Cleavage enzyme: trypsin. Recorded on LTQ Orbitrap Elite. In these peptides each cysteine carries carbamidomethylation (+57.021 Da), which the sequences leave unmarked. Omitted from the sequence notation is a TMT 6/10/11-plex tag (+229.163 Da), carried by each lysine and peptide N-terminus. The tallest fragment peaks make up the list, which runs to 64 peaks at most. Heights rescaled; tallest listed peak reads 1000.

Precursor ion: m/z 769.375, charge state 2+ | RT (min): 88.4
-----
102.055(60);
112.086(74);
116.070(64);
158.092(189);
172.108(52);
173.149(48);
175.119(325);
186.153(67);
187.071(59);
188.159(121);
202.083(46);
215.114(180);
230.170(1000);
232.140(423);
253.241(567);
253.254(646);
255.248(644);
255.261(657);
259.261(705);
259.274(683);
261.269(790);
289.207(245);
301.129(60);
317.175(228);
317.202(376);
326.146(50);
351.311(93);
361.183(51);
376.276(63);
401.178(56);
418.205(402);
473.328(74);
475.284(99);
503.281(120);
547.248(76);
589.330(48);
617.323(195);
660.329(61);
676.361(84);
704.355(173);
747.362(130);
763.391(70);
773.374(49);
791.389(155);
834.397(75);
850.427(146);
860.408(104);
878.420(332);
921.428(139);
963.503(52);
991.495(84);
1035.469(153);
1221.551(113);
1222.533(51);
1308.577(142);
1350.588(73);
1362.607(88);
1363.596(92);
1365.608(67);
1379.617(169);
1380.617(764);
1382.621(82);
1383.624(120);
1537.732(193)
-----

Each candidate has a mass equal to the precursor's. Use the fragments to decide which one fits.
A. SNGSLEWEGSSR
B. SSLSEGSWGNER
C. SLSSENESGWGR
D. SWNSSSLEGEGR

Choose D, SWNSSSLEGEGR. Matched ions (b and y): 3 for A, 4 for B, 4 for C and 18 for D.

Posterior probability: 0.99
Explained peaks: whole tag = 230.17 | y2 = 232.14 | y4 = 418.21 | b1 = 317.20 | b6 = 878.42 | y1 = 175.12 | a1 = 289.21 | b3 = 617.32 | y1-NH3 = 158.09 | y2-NH3 = 215.11 | b4 = 704.36 | b5 = 791.39 | y10 = 1035.47 | a6 = 850.43 | y9 = 921.43 | y7 = 747.36 | b2 = 503.28 | y11 = 1221.55 | b6-H2O = 860.41 | a2 = 475.28 | a4 = 676.36 | b7 = 991.50 | y5 = 547.25 | y8 = 834.40 | R-NH3 immonium = 112.09 | a5 = 763.39 | y6 = 660.33 | E immonium = 102.06 | y4-NH3 = 401.18 | a7 = 963.50 | y3 = 361.18 | b5-H2O = 773.37 | a3 = 589.33